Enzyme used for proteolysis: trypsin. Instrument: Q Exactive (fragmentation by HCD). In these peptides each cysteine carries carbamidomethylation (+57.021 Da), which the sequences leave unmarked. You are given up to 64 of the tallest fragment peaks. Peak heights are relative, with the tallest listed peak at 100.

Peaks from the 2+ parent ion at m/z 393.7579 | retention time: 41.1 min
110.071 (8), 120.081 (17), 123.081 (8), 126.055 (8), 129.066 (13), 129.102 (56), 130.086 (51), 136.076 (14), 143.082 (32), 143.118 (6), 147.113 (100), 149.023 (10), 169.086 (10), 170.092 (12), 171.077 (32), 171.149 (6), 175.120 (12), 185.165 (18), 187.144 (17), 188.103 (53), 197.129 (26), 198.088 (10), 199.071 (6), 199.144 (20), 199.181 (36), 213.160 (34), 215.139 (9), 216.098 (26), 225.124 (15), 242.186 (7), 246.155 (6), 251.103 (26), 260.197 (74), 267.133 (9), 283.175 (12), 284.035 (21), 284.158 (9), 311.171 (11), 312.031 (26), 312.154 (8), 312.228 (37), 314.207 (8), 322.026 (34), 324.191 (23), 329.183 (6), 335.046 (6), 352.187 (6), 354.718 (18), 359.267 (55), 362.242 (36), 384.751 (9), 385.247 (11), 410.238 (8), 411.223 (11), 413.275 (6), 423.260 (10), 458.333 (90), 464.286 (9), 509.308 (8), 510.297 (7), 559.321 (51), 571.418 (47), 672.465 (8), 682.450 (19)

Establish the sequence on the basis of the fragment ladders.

For the precursor at m/z 393.7579 in charge state 2+, the neutral mass is 785.501 Da.

Series: y; read from: C-terminus; start: water plus a proton (19.018):
y1 147.113: +128.095 = K
y2 260.197: +113.084 = L/I
y3 359.267: +99.070 = V
y4 458.333: +99.066 = V
y5 571.418: +113.085 = L/I
y6 672.465: +101.047 = T
Difference between MH+ and the last y ion: 114.04 = N

b ions read from the N-terminal end; the starting point is a proton (1.007):
b2 216.098: +215.091 = maybe N + T, or Q + S; order not shown
b3 329.183: +113.085 = L/I

The matching peptide is NTLVVIK; 785.501 Da is its calculated mass. The ladders do not distinguish L from I.

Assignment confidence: 0.99
Assignments: 147.113 [y(1)], 260.197 [y(2)], 359.267 [y(3)], 458.333 [y(4)], 571.418 [y(5)], 672.465 [y(6)], 216.098 [b(2)], 329.183 [b(3)], 129.102 [y(1)-H2O], 130.086 [y(1)-NH3], 242.186 [y(2)-H2O], 198.088 [b(2)-H2O], 199.071 [b(2)-NH3], 311.171 [b(3)-H2O], 312.154 [b(3)-NH3], 410.238 [b(4)-H2O], 411.223 [b(4)-NH3], 509.308 [b(5)-H2O], 510.297 [b(5)-NH3], 188.103 [a(2)], 384.751 [prec-H2O(2+)], 385.247 [prec-NH3(2+)], 171.149 [int VV-CO], 185.165 [int LV-CO], 187.144 [int TL-CO], 197.129 [int TL-H2O], 199.144 [int VV], 213.160 [int LV], 215.139 [int TL], 312.228 [int LVV], 314.207 [int TLV], 413.275 [int TLVV]